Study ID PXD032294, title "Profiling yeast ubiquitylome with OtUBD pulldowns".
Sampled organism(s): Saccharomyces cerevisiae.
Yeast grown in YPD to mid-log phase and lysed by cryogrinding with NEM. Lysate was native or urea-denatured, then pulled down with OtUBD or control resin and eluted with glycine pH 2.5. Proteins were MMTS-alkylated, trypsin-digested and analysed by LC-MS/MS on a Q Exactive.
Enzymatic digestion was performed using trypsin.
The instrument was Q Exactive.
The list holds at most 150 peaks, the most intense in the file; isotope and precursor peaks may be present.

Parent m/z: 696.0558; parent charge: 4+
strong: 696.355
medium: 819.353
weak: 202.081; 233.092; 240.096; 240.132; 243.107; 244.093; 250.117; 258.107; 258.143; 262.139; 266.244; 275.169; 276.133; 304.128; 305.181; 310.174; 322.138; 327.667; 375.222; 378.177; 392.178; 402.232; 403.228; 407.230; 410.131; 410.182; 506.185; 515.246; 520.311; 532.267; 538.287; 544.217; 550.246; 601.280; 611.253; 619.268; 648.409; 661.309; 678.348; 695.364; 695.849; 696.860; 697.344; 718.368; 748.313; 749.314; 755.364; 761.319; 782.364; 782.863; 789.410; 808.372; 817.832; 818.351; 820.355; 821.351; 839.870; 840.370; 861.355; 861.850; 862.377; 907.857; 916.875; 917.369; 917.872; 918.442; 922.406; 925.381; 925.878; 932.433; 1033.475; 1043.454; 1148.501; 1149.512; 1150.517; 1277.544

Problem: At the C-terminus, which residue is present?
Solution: K, that is, lysine.

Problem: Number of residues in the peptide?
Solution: 23 residues.

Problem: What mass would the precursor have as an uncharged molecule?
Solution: 2780.194 Da, i.e. (m/z − 1.00728) × 4.

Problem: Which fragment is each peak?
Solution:
275.169: y2
532.267: y4
661.309: y5
789.410: y6
918.442: y7
1033.475: y8
1148.501: y9
1277.544: y10
817.832: y13(2+)
861.355: y14(2+)
925.381: y15(2+)
276.133: b2
506.185: b4
619.268: b5
748.313: b6
819.353: b7
410.182: b7(2+)
932.433: b8
258.143: y2-NH3
515.246: y4-NH3
916.875: y15-NH3(2+)
1043.454: b9-NH3
202.081: SN internal
240.096: EQ-H2O internal
244.093: NE internal
258.107: EQ internal
749.314: b6 iso1
820.355: b7 iso1
861.850: y14(2+) iso1
917.369: y15-NH3(2+) iso1
917.872: y15-NH3(2+) iso2
925.878: y15(2+) iso1
1149.512: y9 iso1
1150.517: y9 iso2

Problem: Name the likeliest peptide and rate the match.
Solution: M[+15.9949]KDDLEAIQSNNEEDDEKEQEQK (prob. 99%)